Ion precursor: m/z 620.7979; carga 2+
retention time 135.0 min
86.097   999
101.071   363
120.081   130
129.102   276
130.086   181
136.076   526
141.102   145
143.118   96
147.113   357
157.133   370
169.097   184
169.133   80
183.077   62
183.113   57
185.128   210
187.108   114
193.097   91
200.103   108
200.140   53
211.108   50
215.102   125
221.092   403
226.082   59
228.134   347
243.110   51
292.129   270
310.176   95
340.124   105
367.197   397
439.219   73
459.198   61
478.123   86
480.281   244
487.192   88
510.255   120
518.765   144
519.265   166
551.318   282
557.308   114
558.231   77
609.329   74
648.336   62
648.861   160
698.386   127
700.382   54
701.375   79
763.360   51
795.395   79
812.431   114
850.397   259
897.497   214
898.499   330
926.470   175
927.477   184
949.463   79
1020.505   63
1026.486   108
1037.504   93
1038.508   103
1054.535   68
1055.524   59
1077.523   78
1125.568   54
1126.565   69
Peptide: YGAVSDC[+57.0215]DILK, very strong, 99%
Molecular formula: C53H85N13O19S
Precursor mass error: +0.6 ppm
Share of listed intensity explained: 39%
Bonds covered: 7 of 10
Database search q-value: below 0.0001
Species: Danio rerio
Peak annotations: imm(L/I) at 86.097, y1-H2O at 129.102, y1-NH3 at 130.086, imm(Y) at 136.076, y1 at 147.113, a2 at 193.097, b2 at 221.092, int. GAV at 228.134, b3 at 292.129, int. SDC[+57.0215]D at 478.123, y5 at 648.336, y6 at 763.360, y7 at 850.397, y8 at 949.463, y9 at 1020.505, y10 at 1077.523
Apparently also in the isolation window: LAQNNFALGYK (2+, m/z 619.83): b2 at 185.128, y2 at 310.176, y3 at 367.197, y4 at 480.281, y5 at 551.318, y6 at 698.386, y7 at 812.431, y8 at 926.470, y9 at 1054.535, y10 at 1125.568

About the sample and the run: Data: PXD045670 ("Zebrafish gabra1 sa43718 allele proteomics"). The sample is from Danio rerio. TCA precipitation, PreOmics iST tryptic digestion, C18 nanoLC (180 min gradient), Q Exactive Plus DDA top10 positive mode, label-free spectral counts. Experimental condition: material: whole brain homogenate. The sample was digested using trypsin.